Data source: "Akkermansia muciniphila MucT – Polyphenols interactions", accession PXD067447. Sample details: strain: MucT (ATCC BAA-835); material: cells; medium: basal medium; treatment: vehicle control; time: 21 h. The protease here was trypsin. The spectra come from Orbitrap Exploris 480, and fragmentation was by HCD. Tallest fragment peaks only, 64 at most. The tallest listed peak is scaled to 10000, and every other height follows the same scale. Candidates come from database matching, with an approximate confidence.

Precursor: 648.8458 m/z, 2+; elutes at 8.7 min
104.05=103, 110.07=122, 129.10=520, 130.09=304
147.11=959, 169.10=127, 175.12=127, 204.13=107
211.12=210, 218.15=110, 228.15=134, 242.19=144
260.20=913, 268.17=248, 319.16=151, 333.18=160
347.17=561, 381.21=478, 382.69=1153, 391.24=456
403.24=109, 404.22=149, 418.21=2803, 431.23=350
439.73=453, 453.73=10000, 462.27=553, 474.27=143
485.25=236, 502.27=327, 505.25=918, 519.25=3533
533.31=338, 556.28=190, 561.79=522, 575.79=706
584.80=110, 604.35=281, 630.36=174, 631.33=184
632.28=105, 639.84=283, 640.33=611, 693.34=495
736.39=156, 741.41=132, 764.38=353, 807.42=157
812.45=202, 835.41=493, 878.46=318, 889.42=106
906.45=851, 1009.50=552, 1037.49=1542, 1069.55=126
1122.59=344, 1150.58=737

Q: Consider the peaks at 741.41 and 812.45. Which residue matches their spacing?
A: Subtraction gives 71.04, which matches the residue mass of alanine (A) (71.04).

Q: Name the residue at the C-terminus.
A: Lysine [K].

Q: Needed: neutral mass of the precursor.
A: 1295.677 Da; that is (m/z − 1.00728) times 2.

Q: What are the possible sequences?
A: ARQEAHAAAMIK (confidence 99%)

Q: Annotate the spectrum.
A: 147.11: y1 +K; 260.20: y2 +I; 391.24: y3 +M; 462.27: y4 +A; 533.31: y5 +A; 604.35: y6 +A; 741.41: y7 +H; 812.45: y8 +A; 1069.55: y10 +QE; 228.15: b2 +AR; 485.25: b4 +QE; 556.28: b5 +A; 693.34: b6 +H; 347.17: b6^2; 764.38: b7 +A; 382.69: b7^2; 835.41: b8 +A; 418.21: b8^2; 906.45: b9 +A; 453.73: b9^2; 1037.49: b10 +M; 519.25: b10^2; 1150.58: b11 +I; 575.79: b11^2; 129.10: y1-H2O; 130.09: y1-NH3; 242.19: y2-H2O; 211.12: b2-NH3; 889.42: b9-NH3; 736.39: a7; 807.42: a8; 878.46: a9; 1009.50: a10; 1122.59: a11; 639.84: precursor-H2O^2; 640.33: precursor-NH3^2; 104.05: immonium M; 110.07: immonium H

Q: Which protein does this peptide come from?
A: EF-hand domain-containing protein (CXT95_04280, A0AAX0WLT7), residues 197 to 208.

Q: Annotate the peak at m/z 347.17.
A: Ion: b6^2. m/z: 347.17. Corresponds to the first 6 residues (ARQEAH), charge 2+.

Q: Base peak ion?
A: The signal at m/z 453.73 is annotated b9^2: the first 9 residues (ARQEAHAAA), charge 2+.

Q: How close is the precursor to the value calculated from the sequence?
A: Error +0.2 ppm vs. calculated m/z 648.8457.